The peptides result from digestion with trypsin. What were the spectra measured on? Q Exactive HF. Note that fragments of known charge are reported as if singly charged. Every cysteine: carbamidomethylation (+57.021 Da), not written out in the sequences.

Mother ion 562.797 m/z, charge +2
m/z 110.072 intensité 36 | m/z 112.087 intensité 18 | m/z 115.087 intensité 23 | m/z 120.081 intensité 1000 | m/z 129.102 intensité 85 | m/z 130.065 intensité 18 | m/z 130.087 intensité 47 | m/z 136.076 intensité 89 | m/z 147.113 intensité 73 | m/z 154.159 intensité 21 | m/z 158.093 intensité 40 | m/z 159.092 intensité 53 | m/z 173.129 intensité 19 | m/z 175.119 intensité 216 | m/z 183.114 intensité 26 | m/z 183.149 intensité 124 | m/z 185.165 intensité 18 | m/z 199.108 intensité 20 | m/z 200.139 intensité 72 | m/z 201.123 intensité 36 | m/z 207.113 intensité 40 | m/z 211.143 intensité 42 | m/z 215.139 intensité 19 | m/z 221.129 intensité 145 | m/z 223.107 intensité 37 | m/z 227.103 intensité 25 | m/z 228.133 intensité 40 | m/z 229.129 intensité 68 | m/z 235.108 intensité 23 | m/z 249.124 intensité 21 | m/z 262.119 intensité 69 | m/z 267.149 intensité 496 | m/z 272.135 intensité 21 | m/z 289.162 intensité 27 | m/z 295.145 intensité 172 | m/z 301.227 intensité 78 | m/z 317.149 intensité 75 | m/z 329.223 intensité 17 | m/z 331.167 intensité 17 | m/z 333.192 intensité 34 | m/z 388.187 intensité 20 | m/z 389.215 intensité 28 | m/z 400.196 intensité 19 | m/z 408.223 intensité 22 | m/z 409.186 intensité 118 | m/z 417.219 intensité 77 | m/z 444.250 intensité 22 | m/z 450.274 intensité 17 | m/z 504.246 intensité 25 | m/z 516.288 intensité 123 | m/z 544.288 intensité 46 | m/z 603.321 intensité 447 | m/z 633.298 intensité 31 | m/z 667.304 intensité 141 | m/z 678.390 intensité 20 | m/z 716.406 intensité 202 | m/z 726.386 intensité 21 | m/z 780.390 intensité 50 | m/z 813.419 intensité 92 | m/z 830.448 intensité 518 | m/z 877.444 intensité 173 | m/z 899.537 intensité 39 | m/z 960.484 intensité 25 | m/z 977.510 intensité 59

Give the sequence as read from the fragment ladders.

With m/z 562.797 and charge 2+, the precursor has a neutral mass of 1123.579 Da.

From the C-terminus, the y series, with water plus one proton (19.018) as its origin:
y1 175.119: +156.101 = R
y2 289.162: +114.043 = N
y3 417.219: +128.057 = Q
y4 516.288: +99.069 = V
y5 603.321: +87.033 = S
y6 716.406: +113.085 = L/I
y7 830.448: +114.042 = N
y8 977.510: +147.062 = F
The last y ion falls 147.08 short of MH+, which corresponds to F

Beginning at a proton (1.007), read the b ions from the N-terminus:
b2 295.145: +294.138 = tentatively F + F
b3 409.186: +114.041 = N

The assignment is FFNLSVQNR, and calculation gives its mass as 1123.577 Da. Telling L from I takes more than these masses.

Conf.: 0.99
Fragment ions:
* 112.087 = immonium R-NH3
* 120.081 = immonium F
* 158.093 = y1-NH3
* 173.129 = internal LS-CO
* 175.119 = y1
* 183.114 = internal LS-H2O
* 200.139 = internal NL-CO
* 201.123 = internal LS
* 228.133 = internal NL
* 262.119 = internal FN
* 267.149 = a2
* 272.135 = y2-NH3
* 289.162 = y2
* 295.145 = b2
* 400.196 = y3-NH3
* 409.186 = b3
* 417.219 = y3
* 516.288 = y4
* 603.321 = y5
* 716.406 = y6
* 813.419 = y7-NH3
* 830.448 = y7
* 960.484 = y8-NH3
* 977.510 = y8